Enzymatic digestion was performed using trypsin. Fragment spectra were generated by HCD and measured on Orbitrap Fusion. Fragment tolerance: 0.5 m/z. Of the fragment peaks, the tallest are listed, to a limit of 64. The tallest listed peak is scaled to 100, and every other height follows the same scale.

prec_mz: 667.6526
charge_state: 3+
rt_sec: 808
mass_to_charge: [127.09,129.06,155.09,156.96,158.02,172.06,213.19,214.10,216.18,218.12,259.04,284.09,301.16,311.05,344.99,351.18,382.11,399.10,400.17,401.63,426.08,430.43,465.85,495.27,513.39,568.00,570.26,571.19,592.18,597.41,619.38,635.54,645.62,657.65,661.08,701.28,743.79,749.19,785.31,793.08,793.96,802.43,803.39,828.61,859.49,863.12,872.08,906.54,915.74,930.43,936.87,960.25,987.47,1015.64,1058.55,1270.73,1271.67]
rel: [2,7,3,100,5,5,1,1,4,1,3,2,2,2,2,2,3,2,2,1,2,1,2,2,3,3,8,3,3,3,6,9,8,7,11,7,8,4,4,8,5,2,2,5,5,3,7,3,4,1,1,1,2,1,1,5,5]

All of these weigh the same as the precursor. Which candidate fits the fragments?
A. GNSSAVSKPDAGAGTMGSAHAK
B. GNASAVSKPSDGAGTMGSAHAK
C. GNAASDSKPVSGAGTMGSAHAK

Result: A, GNSSAVSKPDAGAGTMGSAHAK.

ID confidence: 99%
Ions assigned: b2-NH3 155.09, b2 172.06, b3 259.04, y5 513.39, y6 570.26, y6 isotope 571.19, y14(2+) 635.54, y7 701.28, y17(2+) 793.08, y8 802.43, y9 859.49, y19-H2O(2+) 863.12, y19(2+) 872.08, y20-H2O(2+) 906.54, y20(2+) 915.74, y12 1058.55, y14 1270.73, y14 isotope 1271.67